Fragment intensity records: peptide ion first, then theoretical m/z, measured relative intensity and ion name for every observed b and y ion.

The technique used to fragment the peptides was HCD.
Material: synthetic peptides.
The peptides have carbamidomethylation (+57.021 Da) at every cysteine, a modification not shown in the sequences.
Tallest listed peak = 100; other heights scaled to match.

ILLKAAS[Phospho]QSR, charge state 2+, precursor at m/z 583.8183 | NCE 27
(175.119,11) [y(1)] (227.175,100) [b(2)] (262.151,8) [y(2)] (340.259,28) [b(3)] (390.210,19) [y(3)] (414.192,34) [y(7)²⁺]
(468.354,9) [b(4)] (470.734,91) [y(8)²⁺] (527.276,40) [y(9)²⁺] (539.392,20) [b(5)] (557.208,15) [y(4)] (610.429,8) [b(6)]
(628.245,14) [y(5)] (699.282,66) [y(6)] (827.377,43) [y(7)] (940.461,46) [y(8)] (992.518,4) [b(9)]

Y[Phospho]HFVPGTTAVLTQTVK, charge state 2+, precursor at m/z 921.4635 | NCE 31
(147.113,5) [y(1)] (246.181,2) [y(2)] (347.229,4) [y(3)] (381.096,60) [b(2)] (475.287,4) [y(4)] (527.723,2) [b(9)²⁺]
(528.164,77) [b(3)] (576.335,10) [y(5)] (577.258,6) [b(10)²⁺] (627.233,67) [b(4)] (633.800,2) [b(11)²⁺] (689.419,9) [y(6)]
(788.488,5) [y(7)] (859.525,2) [y(8)] (1061.620,2) [y(10)] (1118.642,2) [y(11)] (1153.508,8) [b(10)] (1215.694,100) [y(12)]
(1266.592,2) [b(11)] (1314.763,13) [y(13)] (1461.831,11) [y(14)]

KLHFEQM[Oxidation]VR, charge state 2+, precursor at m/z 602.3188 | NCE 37
(175.119,41) [y(1)] (242.186,12) [b(2)] (274.187,9) [y(2)] (379.245,16) [b(3)] (421.223,5) [y(3)] (481.729,100) [y(7)²⁺]
(526.314,5) [b(4)] (538.271,5) [y(8)²⁺] (549.281,16) [y(4)] (655.356,4) [b(5)] (678.324,41) [y(5)] (783.415,4) [b(6)]
(825.392,75) [y(6)] (962.451,21) [y(7)] (1075.535,7) [y(8)]

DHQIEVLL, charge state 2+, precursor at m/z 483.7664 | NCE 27
(132.102,32) [y(1)] (245.186,22) [y(2)] (253.093,7) [b(2)] (312.143,4) [b(5)²⁺] (361.677,2) [b(6)²⁺] (381.152,17) [b(3)]
(494.236,17) [b(4)] (623.278,64) [b(5)] (722.347,100) [b(6)] (835.431,18) [b(7)]

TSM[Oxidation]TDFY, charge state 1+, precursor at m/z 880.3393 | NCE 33
(182.081,12) [y(1)] (189.087,25) [b(2)] (329.150,50) [y(2)] (336.122,100) [b(3)] (437.170,30) [b(4)] (444.177,8) [y(3)]
(545.224,8) [y(4)] (552.197,91) [b(5)] (699.265,16) [b(6)]